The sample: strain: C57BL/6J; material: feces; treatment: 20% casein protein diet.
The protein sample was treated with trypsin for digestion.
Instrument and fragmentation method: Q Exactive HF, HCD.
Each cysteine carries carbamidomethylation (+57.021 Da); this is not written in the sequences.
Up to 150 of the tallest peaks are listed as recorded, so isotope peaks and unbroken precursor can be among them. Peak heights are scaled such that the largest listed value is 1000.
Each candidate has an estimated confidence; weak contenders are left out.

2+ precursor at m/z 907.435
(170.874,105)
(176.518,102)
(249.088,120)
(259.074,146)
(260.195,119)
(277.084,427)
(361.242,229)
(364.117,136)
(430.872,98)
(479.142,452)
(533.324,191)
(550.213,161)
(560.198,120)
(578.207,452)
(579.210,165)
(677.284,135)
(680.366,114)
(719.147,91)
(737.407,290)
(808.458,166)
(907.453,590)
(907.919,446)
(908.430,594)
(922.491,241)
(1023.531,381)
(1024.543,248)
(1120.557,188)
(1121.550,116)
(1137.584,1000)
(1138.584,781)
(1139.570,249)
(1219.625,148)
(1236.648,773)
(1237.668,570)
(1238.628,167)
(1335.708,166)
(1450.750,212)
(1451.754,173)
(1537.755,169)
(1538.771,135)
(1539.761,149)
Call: M(+15.99)ESDVVNTNAGFTATLK, 0.99
Modified residues: oxidation on M1 | Chemical formula: C76H124N20O29S | Calculated monoisotopic mass: 1812.8564 Da | Matched intensity: 70% | Cleavages seen: 12 of 16 | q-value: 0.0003 | Protein match: Sucrase-isomaltase, intestinal (Mgam, A0A571BF69) | Position in protein: 114-130
Fragment annotation: 260.20 is y2 +LK, 361.24 is y3 +T, 533.32 is y5 +TA, 737.41 is y7 +GF, 808.46 is y8 +A, 922.49 is y9 +N, 1023.53 is y10 +T, 1137.58 is y11 +N, 1236.65 is y12 +V, 1335.71 is y13 +V, 1450.75 is y14 +D, 1537.76 is y15 +S, 277.08 is b2 +M(+15.99)E, 364.12 is b3 +S, 479.14 is b4 +D, 578.21 is b5 +V, 677.28 is b6 +V, 1120.56 is y11-NH3, 1219.63 is y12-NH3, 259.07 is b2-H2O, 560.20 is b5-H2O, 249.09 is a2, 550.21 is a5, 579.21 is b5 M+1, 1024.54 is y10 M+1, 1138.58 is y11 M+1, 1451.75 is y14 M+1, 1538.77 is y15 M+1